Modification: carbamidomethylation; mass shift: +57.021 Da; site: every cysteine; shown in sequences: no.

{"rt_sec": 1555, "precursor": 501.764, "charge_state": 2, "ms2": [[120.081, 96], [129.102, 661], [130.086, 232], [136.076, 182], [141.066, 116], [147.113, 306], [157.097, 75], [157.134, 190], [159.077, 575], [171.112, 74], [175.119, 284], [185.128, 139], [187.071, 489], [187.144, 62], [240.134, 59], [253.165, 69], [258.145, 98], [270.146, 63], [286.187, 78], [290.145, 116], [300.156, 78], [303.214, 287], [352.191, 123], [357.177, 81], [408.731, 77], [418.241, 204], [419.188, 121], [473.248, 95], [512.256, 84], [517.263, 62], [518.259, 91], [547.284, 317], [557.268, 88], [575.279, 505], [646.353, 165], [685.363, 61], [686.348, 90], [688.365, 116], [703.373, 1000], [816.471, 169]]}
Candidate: DALGVEDRK (99%)
Modified residues: none; Explained intensity: 68%; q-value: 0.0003; Organism: Treponema denticola; Precursor neutral mass: 1001.513 Da; Order not shown by the fragments: D1-A2
Peak identities: 147.113 y1, 303.214 y2, 418.241 y3, 547.284 y4, 646.353 y5, 703.373 y6, 352.191 y6^2+, 408.731 y7^2+, 187.071 b2, 300.156 b3, 357.177 b4, 129.102 y1-H2O, 130.086 y1-NH3, 286.187 y2-NH3, 685.363 y6-H2O, 686.348 y6-NH3, 159.077 a2, 157.097 internal GV, 157.134 internal AL-CO, 171.112 internal LG, 185.128 internal AL

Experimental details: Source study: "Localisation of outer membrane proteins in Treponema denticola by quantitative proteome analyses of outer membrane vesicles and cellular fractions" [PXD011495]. This one is from Treponema denticola ATCC 35405. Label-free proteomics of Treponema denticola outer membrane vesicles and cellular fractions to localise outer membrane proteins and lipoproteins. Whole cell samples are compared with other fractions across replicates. Recorded for this sample: strain: ATCC 35405. Proteins were proteolysed with trypsin. The mass spectrometer was Q Exactive.